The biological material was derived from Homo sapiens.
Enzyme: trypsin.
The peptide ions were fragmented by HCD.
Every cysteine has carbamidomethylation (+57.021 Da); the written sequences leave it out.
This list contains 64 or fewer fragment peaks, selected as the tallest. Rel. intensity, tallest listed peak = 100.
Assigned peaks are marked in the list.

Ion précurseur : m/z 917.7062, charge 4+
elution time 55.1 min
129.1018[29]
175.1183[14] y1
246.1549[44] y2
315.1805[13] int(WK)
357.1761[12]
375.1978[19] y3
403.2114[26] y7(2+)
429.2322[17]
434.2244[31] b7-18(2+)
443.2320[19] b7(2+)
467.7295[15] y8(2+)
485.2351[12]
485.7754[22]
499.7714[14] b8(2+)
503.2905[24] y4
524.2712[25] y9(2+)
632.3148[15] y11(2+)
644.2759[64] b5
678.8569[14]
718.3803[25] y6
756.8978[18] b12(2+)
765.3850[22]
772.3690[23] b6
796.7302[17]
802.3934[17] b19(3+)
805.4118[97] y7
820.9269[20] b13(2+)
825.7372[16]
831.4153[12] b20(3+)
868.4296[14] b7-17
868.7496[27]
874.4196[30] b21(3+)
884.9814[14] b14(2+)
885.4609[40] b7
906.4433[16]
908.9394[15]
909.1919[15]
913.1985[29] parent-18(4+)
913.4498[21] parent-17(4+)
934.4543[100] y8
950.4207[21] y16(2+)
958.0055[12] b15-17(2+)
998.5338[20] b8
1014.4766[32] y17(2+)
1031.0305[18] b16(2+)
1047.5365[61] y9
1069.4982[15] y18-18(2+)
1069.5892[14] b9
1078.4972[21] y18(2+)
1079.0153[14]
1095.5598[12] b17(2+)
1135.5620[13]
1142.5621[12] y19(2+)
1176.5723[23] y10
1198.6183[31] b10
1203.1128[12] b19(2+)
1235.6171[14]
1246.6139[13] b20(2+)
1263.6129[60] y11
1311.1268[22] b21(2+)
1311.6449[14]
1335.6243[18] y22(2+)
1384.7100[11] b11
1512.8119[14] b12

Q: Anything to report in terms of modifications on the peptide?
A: Yes, modified as follows: cyclisation to pyroglutamate on the N-terminus.

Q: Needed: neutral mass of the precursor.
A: 3666.796 Da, the result of (m/z minus 1.00728) times 4.

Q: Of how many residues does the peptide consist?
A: Peptide length = 30 residues.

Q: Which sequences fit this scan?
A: [Gln->pyro-Glu]-QRNFDKILAEWKQKYEESQSELESSQKEAR (confident)

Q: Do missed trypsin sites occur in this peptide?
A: 5 in total, after R2, K6, K12, K14 and K27.

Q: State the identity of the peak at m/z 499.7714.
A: m/z 499.7714: b8(2+), the first 8 residues (QRNFDKIL), charge 2+.

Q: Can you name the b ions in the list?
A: b5, b6, b7, b8, b9, b10, b11, b12, b13, b14, b16, b17, b19, b20 and b21.

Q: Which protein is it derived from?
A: Myosin-6 (MYH6, P13533), residues 1448 to 1477; the same sequence is also encoded elsewhere (other genes: 1).